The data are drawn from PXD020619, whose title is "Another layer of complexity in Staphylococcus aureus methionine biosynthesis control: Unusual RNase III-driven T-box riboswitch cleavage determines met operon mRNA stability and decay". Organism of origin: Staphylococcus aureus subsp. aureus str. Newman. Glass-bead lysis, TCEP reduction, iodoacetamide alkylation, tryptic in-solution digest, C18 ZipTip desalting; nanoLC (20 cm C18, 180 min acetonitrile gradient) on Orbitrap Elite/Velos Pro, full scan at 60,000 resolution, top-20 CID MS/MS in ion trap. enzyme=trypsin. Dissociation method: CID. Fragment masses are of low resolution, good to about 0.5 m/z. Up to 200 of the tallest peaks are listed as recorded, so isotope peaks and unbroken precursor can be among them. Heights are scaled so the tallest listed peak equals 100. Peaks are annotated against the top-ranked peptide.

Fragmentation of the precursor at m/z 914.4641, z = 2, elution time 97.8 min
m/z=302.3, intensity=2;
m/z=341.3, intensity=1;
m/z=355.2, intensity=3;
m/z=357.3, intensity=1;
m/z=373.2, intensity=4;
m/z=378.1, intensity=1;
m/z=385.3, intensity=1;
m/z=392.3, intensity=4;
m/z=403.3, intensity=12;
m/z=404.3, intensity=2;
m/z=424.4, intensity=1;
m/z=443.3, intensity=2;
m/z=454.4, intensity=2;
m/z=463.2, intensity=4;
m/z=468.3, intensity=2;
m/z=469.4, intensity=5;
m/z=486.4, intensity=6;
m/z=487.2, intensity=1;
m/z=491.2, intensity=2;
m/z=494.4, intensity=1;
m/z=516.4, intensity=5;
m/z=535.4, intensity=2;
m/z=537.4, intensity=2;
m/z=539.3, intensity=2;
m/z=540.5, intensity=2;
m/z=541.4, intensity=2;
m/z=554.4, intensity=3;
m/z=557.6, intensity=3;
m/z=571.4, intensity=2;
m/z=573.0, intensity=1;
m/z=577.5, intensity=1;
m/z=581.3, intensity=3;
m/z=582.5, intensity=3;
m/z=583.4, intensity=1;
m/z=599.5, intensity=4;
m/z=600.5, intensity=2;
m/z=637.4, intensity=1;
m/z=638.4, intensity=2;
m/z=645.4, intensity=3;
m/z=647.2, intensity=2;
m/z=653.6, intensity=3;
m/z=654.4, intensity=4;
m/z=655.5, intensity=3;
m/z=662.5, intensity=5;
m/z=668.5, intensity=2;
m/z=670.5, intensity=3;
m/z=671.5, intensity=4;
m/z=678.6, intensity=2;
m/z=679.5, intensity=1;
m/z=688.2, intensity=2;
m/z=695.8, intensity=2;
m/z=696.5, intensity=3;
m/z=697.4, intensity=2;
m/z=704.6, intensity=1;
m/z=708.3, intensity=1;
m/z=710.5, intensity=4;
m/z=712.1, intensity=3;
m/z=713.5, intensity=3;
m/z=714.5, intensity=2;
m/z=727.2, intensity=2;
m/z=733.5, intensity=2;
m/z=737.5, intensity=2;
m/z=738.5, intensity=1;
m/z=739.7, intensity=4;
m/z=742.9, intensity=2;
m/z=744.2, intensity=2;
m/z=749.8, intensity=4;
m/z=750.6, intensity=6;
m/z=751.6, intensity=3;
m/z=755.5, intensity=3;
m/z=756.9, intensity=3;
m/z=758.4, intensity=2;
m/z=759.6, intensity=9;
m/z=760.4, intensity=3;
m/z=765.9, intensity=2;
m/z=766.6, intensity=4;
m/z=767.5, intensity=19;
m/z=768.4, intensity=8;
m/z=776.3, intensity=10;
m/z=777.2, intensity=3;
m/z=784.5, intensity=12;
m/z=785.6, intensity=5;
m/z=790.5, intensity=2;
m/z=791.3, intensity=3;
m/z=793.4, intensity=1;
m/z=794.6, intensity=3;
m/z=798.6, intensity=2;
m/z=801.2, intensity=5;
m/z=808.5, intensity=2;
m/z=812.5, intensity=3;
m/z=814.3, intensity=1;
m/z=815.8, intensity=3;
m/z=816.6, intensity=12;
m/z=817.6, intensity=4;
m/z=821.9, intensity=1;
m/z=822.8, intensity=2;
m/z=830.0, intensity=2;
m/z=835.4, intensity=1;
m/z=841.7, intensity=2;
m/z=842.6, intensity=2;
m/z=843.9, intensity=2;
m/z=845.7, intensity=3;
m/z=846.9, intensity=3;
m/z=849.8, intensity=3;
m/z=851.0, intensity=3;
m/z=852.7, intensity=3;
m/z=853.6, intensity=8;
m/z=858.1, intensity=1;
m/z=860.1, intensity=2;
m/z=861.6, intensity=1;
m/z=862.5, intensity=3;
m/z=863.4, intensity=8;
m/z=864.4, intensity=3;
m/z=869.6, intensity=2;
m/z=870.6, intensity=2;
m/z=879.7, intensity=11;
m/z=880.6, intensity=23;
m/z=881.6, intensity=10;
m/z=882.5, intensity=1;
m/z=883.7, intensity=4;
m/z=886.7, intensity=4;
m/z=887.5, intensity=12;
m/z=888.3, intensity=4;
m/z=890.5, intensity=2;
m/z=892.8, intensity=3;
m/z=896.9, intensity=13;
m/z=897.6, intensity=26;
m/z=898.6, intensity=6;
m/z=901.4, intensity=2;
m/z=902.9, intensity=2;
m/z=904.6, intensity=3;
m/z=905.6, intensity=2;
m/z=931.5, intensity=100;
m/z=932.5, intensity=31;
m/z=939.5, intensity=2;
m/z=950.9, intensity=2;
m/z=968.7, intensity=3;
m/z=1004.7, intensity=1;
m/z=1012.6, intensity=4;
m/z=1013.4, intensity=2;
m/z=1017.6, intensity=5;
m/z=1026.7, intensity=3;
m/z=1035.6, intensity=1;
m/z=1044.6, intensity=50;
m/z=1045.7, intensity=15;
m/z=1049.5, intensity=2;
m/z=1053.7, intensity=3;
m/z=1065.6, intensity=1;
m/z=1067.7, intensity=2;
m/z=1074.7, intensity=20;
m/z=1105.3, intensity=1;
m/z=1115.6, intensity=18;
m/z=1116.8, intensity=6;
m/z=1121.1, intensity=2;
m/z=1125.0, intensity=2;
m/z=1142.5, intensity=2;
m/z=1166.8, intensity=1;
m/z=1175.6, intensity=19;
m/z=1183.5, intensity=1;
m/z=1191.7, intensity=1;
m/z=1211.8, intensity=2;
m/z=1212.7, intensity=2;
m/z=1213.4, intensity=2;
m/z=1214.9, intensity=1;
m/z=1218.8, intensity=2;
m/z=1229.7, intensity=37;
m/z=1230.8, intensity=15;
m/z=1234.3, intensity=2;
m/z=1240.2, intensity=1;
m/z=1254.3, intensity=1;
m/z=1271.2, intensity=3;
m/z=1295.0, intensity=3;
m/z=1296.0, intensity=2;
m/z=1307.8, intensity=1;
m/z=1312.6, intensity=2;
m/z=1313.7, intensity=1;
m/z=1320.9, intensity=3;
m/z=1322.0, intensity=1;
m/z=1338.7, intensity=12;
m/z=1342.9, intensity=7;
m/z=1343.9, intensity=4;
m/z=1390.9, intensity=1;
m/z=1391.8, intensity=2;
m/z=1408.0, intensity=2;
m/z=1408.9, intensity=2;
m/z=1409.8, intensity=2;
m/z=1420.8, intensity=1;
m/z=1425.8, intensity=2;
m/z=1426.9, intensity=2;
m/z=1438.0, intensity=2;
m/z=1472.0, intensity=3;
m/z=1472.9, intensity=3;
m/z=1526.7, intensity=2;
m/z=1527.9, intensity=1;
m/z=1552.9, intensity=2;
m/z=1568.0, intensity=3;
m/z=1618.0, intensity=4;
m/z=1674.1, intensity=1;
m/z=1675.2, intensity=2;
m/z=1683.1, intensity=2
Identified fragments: [(403.3, "y3 +TFK(+8)"), (516.4, "y4 +I"), (645.4, "y5 +E"), (759.6, "y6 +N"), (816.6, "y7 +G"), (1229.7, "y11"), (1472.0, "y13 +EI"), (486.4, "b4"), (599.5, "b5 +I"), (1012.6, "b9"), (1425.8, "b13"), (1026.7, "y9-17"), (1212.7, "y11-17"), (469.4, "b4-17"), (581.3, "b5-18"), (582.5, "b5-17"), (696.5, "b6-18"), (767.5, "b7-18"), (880.6, "b8-18"), (404.3, "y3 iso1"), (487.2, "b4 iso1"), (583.4, "b5-17 iso1"), (760.4, "y6 iso1"), (817.6, "y7 iso1"), (881.6, "b8-18 iso1"), (1230.8, "y11 iso1"), (1426.9, "b13 iso1"), (1472.9, "y13 iso1")]
Interpretation: LNEEIDAINGNEITFK(+8)
ID confidence: 99%
Calculated mass: 1826.9142 Da
Mass error: -0.3 ppm
Bond coverage: 8 of 15
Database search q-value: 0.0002
Organism: Staphylococcus aureus
Stretches of unproven order: L1-E3, D6-N9, T14-K16